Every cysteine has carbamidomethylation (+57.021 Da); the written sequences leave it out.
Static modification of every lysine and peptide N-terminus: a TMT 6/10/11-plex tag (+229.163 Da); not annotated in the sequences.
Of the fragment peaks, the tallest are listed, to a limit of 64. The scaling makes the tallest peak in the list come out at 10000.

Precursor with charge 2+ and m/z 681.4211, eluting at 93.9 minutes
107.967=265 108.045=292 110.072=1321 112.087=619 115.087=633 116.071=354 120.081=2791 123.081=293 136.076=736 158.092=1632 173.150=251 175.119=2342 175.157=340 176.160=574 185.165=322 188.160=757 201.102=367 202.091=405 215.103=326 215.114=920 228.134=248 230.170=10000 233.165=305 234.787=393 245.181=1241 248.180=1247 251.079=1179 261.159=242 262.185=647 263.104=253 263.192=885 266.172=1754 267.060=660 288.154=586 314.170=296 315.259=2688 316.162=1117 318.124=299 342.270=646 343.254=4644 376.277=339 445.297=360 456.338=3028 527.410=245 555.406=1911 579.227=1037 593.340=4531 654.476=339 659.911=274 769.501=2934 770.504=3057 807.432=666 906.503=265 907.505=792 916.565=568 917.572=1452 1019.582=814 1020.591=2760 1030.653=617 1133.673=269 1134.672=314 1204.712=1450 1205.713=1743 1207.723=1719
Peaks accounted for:
ion	m/z
immonium R-17	112.09
immonium F	120.08
y(1)-17	158.09
y(1)	175.12
int. VD	215.10
y(2)-17	215.11
intact tag	230.17
int. FL-28	233.17
int. FL	261.16
int. DF	263.10
int. VVD	314.17
a(1)	315.26
y(3)-17	316.16
b(1)	343.25
b(2)	456.34
a(3)	527.41
b(3)	555.41
y(5)	593.34
b(4)	654.48
b(5)	769.50
y(7)	807.43
y(8)	906.50
b(6)	916.57
y(9)	1019.58
What it could be:
1. ILVVDFLTGR [almost certain, 99%]
Modified residues: only the fixed ones | Calculated monoisotopic mass: 1360.8281 Da | Precursor error: -0.4 ppm | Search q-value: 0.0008 | Source protein: DNA repair endonuclease XPF (Ercc4, Q9QZD4) | Taxon: Mus musculus | Observed mass: 1360.828 Da

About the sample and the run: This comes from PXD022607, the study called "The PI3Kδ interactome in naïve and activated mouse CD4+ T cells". Species of origin: Mus musculus. Recorded for this sample: material: CD4+ T cell blasts; extract: streptavidin affinity purification; mixed: p110δ-AviTag vs control pull-down, unstimulated vs TCR-stimulated. Enzyme: trypsin. Spectra were recorded on Q Exactive Plus using HCD fragmentation.